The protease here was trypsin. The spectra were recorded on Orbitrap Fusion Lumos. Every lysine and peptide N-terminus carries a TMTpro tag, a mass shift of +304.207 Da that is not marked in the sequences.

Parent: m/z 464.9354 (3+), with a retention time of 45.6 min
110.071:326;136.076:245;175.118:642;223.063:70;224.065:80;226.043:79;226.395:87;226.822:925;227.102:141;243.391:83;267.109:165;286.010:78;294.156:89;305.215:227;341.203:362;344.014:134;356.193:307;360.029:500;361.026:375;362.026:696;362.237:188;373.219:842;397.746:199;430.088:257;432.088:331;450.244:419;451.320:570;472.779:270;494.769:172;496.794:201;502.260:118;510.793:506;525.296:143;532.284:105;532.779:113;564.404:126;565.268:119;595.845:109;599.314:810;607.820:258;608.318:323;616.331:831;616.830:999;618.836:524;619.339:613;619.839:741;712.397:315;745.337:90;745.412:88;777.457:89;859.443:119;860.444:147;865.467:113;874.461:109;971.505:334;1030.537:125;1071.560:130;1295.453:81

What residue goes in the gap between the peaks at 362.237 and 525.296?
The residue matching the gap of 163.059 is tyrosine (Y), residue mass 163.063.

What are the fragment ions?
- y3, 373.219
- y5, 599.314
- y1, 175.118
- b6^2, 510.793
- b3^2, 341.203
- y6, 712.397
- y3-NH3, 356.193
- imm(Y), 136.076
- tag ion, 305.215
- b4^2, 397.746
- b1, 362.237
- b2, 525.296
- y4, 502.260
- b4-NH3, 777.457

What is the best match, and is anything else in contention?
- GYRLPEPTR, high

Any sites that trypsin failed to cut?
n = 1; after R3.